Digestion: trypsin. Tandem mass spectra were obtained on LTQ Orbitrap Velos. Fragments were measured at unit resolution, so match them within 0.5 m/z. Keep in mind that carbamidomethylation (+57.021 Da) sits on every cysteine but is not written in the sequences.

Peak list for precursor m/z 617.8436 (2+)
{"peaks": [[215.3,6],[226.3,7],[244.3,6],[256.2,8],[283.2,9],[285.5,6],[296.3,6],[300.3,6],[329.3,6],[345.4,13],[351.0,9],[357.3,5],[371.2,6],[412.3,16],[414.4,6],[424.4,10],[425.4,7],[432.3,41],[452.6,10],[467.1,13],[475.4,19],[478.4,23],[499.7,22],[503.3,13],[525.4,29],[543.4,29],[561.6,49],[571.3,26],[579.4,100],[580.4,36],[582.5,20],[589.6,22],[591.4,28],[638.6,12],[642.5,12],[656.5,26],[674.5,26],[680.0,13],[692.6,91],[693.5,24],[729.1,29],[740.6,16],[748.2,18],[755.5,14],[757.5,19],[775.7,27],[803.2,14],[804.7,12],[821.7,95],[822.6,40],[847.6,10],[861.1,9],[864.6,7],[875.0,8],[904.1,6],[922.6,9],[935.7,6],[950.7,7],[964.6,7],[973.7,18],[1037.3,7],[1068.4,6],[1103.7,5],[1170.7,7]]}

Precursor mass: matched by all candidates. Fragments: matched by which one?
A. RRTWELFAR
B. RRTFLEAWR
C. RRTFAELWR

Option B.

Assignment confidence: near certain
Peak annotations: a2 285.5 | b2-NH3 296.3 | y3 432.3 | b4-H2O or y4-H2O 543.4 | y4 or b4 561.6 | b5-H2O or y5-H2O 656.5 | y5 or b5 674.5 | y6 821.7 | y6 M+1 822.6 | y7 922.6